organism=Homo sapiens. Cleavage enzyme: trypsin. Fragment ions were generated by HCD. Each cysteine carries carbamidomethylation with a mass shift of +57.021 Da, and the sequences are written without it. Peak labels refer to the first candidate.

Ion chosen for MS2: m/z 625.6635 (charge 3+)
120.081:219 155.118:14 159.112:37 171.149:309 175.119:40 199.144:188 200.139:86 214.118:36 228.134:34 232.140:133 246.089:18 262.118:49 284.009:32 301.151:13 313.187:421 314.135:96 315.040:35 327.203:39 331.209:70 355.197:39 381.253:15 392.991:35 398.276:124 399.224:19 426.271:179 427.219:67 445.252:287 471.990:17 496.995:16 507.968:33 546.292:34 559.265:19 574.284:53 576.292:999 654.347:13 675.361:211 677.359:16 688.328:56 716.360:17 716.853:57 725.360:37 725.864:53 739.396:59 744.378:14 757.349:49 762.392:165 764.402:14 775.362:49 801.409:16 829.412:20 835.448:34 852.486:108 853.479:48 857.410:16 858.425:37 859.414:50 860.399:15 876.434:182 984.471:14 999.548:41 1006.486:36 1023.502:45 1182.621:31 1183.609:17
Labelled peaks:
175.119 y1 +R
232.140 y2 +G
331.209 y3 +V
445.252 y4 +N
576.292 y5 +M
675.361 y6 +V
762.392 y7 +S
876.434 y8 +N
1023.502 y9 +F
725.360 y13^2+
199.144 b2 +VV
313.187 b3 +N
426.271 b4 +L
739.396 b7 +PTD
852.486 b8 +L
999.548 b9 +F
559.265 y5-17
744.378 y7-18
858.425 y8-18
859.414 y8-17
1006.486 y9-17
716.360 y13-18^2+
716.853 y13-17^2+
835.448 b8-17
1182.621 b11-18
1183.609 b11-17
171.149 a2
398.276 a4
200.139 internal NL-28
214.118 internal VN
228.134 internal NL
246.089 internal MN
262.118 internal FN
301.151 internal NSV
314.135 internal PTD
327.203 internal VNL
427.219 internal LPTD
574.284 internal PTDLF
688.328 internal PTDLFN
120.081 imm. F
725.864 y13^2+ 13C
Call: VVNLPTDLFNSVMNVGR
Conf.: almost certain
Elemental formula: C82H135N23O25S
Monoisotopic mass: 1873.9720 Da
Error: -1.8 ppm
Measured neutral mass: 1873.969 Da
Residues the ladder does not order: P5-D7